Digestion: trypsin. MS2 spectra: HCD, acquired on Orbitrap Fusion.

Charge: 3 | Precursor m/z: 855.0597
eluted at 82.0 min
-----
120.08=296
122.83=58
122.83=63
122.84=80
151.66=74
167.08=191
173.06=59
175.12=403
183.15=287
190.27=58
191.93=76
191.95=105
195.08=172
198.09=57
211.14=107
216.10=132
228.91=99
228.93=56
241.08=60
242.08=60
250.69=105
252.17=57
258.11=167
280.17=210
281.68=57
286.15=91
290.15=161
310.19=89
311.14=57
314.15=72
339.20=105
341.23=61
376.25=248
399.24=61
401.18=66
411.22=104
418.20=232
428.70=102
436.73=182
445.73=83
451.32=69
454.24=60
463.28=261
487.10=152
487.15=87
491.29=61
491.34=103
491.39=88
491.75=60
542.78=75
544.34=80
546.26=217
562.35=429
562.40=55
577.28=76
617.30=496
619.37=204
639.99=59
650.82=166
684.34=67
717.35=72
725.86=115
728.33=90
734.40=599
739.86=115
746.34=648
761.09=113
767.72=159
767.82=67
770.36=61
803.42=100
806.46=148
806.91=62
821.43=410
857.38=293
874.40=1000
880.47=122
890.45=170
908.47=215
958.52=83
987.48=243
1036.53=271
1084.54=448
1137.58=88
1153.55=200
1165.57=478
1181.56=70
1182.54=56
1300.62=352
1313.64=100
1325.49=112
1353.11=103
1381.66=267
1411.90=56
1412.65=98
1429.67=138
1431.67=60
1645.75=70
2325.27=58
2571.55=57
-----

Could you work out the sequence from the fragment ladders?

The precursor at m/z 855.0597 with charge 3+ has a neutral mass of 2562.157 Da.

y series, C-terminal residue first, counted from water plus a proton (19.018):
y1 175.12: +156.10 = R
y2 290.15: +115.03 = D
y3 418.20: +128.05 = Q
y4 546.26: +128.06 = Q
y5 617.30: +71.04 = A
y6 746.34: +129.04 = E
y7 874.40: +128.06 = Q
y8 987.48: +113.08 = L/I
y9 1084.54: +97.06 = P
Subtract the last y ion from the whole peptide (MH+): 1478.62 = a gap, left open

Start at 1.007 (a proton) and follow the b series from the N-terminus:
b1 376.25: +375.24 = A with the terminal +304.21
b2 463.28: +87.03 = S
b3 562.35: +99.07 = V
b4 619.37: +57.02 = G
b5 734.40: +115.03 = D
b6 821.43: +87.03 = S
b7 908.47: +87.04 = S
b8 1036.53: +128.06 = Q
b9 1165.57: +129.04 = E

b 1165.57 plus y 1084.54 differs from the neutral mass plus two protons by 314.06 = a gap, left open

Combined: [+304.2071]-ASVGDSSQE[314.06 Da]PLQEAQQDR. These steps give only the mass of each gap. I and L are not distinguished.

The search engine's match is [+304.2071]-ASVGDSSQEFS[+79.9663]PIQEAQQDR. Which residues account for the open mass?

Gap 314.06 -> FS[+79.9663] (314.067)
Its calculated mass is 2562.156 Da, and the precursor gives 2562.157.

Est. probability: 99%
Annotated peaks:
- 120.08: immonium F
- 173.06: int. GD
- 175.12: y1
- 183.15: int. PI-CO
- 198.09: int. SQ-H2O
- 211.14: int. PI
- 216.10: int. SQ
- 258.11: int. QE
- 290.15: y2
- 339.20: int. PIQ
- 376.25: b1
- 401.18: y3-NH3
- 418.20: y3
- 428.70: y7-H2O++
- 463.28: b2
- 542.78: y9++
- 544.34: b3-H2O
- 546.26: y4
- 562.35: b3
- 577.28: y10-H3PO4++
- 617.30: y5
- 619.37: b4
- 650.82: y11-H3PO4++
- 728.33: y6-H2O
- 734.40: b5
- 746.34: y6
- 803.42: b6-H2O
- 821.43: b6
- 857.38: y7-NH3
- 874.40: y7
- 880.47: a7
- 890.45: b7-H2O
- 908.47: b7
- 987.48: y8
- 1036.53: b8
- 1084.54: y9
- 1137.58: a9
- 1153.55: y10-H3PO4
- 1165.57: b9
- 1300.62: y11-H3PO4
- 1381.66: b11-H3PO4
- 1429.67: y12-H3PO4